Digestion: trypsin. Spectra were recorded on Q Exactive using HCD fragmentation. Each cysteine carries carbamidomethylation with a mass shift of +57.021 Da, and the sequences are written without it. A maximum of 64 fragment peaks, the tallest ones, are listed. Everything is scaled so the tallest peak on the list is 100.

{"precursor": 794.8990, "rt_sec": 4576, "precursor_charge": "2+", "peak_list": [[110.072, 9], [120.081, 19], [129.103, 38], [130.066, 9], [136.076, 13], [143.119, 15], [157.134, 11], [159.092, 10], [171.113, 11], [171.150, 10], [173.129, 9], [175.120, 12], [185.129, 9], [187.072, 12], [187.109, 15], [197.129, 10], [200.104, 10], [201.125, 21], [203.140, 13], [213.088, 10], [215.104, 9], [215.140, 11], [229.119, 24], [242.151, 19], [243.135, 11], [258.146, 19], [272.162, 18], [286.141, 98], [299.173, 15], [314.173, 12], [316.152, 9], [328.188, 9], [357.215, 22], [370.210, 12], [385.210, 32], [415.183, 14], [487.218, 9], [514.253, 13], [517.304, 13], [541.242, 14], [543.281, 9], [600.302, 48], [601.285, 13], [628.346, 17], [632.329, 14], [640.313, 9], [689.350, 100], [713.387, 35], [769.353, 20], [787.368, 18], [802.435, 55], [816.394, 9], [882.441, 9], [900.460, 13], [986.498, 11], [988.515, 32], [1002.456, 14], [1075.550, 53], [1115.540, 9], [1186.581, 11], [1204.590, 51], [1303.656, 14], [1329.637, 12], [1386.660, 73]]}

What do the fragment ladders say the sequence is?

Converting the precursor at m/z 794.8990 (2+) to neutral mass gives 1587.783 Da.

y series, C-terminal end first, starting from the mass of water plus a proton (19.018):
y2 203.140: +184.122 = a gap (could be A + L/I, in either order)
y? 517.304: +314.164 = a gap (could be K + W, in either order)
y? 632.329: +115.025 = D
y? 689.350: +57.021 = G
y? 802.435: +113.085 = L/I
y? 988.515: +186.080 = W
y? 1075.550: +87.035 = S
y? 1204.590: +129.040 = E
y? 1303.656: +99.066 = V
Subtract the last y ion from the whole peptide (MH+): 285.13 = a gap (could be E + R, or V + W, in either order)

b series (read from the N-terminus; start 1.007, a proton):
b? 187.072: +186.065 = a gap (could be W, or A + D, or E + G, in either order)
b? 286.141: +99.069 = V
b? 385.210: +99.069 = V
b? 514.253: +129.043 = E
b? 601.285: +87.032 = S
b? 787.368: +186.083 = W
b? 1329.637: +542.269 = a stretch of undetermined residues
b? 1386.660: +57.023 = G
Last b ion to MH+ minus water: 184.12 = a gap (could be A + L/I, in either order)

b 1329.637 plus y 517.304 differs from the neutral mass plus two protons by 257.14 = a gap (could be E + K, or R + T, in either order)

So far the sequence reads (186.065 Da)VVESWLGD(257.14 Da)G(184.122 Da), with masses in place of the unread parts. L stands for leucine or isoleucine, which have the same mass.

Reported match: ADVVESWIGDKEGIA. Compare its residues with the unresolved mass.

Gap 186.065 -> AD (186.064)
Gap 257.14 -> KE (257.138)
Gap 184.122 -> IA (184.121)
Whole peptide: calculated 1587.778 Da, measured 1587.783.

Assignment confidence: very strong, 99%
Peak annotations: {"y7": 689.350, "b3": 286.141, "b13": 1386.660, "y8": 802.435, "y10": 1075.550, "y11": 1204.590, "y9": 988.515, "b4": 385.210, "internal VE": 229.119, "a4": 357.215, "internal VE-28": 201.125, "b7-18": 769.353, "a3": 258.146, "y3-18": 242.151, "b7": 787.368, "internal IG-28": 143.119, "internal DV-28": 187.109, "y6": 632.329, "y12": 1303.656, "y2": 203.140, "b6": 601.285, "y5": 517.304, "b5": 514.253, "b2": 187.072, "b12": 1329.637, "internal DVV": 314.173, "internal IG": 171.113, "y11-18": 1186.581, "immonium W": 159.092, "b8-18": 882.441, "internal VES": 316.152, "y2-18": 185.129, "internal DV": 215.104, "internal VVE": 328.188}